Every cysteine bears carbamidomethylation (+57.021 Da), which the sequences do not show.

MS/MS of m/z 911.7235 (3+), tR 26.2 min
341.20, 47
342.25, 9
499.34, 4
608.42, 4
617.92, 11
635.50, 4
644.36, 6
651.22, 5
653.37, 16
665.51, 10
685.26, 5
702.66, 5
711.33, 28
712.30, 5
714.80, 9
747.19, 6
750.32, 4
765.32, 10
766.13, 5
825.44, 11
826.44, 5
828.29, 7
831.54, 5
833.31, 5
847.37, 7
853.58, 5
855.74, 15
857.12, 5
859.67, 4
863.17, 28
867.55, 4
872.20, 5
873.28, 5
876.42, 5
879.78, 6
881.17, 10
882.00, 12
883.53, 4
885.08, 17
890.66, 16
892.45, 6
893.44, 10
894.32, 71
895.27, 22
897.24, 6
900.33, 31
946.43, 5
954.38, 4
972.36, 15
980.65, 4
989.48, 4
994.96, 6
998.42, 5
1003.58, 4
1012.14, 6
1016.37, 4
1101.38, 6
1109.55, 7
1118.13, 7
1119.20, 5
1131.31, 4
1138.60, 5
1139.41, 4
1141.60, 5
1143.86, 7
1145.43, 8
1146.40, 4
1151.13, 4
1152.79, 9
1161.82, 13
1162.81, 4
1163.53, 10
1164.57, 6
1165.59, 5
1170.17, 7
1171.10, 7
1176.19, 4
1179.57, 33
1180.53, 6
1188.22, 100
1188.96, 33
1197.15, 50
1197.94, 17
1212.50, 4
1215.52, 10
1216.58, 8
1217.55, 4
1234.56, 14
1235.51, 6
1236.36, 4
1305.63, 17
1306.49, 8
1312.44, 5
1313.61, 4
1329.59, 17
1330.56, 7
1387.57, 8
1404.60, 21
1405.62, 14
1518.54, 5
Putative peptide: FAMNSM[Dioxidation]NSTFAAVNNEM[Oxidation]NPDSAPPK
Match confidence: 45%
Other possibilities: FAM[Dioxidation]NSMNSTFAAVNNEM[Oxidation]NPDSAPPK (confidence 40%)
The site of the modification is ambiguous.
Measured neutral mass: 2732.149 Da
Assigned peaks (first sequence): y3 341.20 | y5 499.34 | y7 711.33 | y8 825.44 | y9 972.36 | y11 1215.52 | y12 1329.59 | y12^2+ 665.51 | y13^2+ 714.80 | y14^2+ 750.32 | b7 828.29 | b9 1016.37 | b10 1163.53 | b11 1234.56 | b11^2+ 617.92 | b12 1305.63 | b12^2+ 653.37 | b13 1404.60 | b21^2+ 1161.82 | b22^2+ 1197.15 | b9-H2O 998.42 | b10-H2O 1145.43 | b13-NH3 1387.57 | b22-H2O^2+ 1188.22 | y7 13C 712.30 | y8 13C 826.44 | b10 13C 1164.57 | b11 13C 1235.51 | b12 13C 1306.49 | y12 13C 1330.56 | b13 13C 1405.62

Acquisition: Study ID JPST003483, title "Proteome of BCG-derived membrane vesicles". The analysed material came from Mycobacterium tuberculosis variant bovis BCG. Sample conditions: strain: BCG; material: membrane vesicles; extract: SDS-PAGE in-gel tryptic digest. The enzyme used for digestion was trypsin. MS used: LTQ Orbitrap Velos Pro. MS2 resolution: low (0.5 m/z tolerance).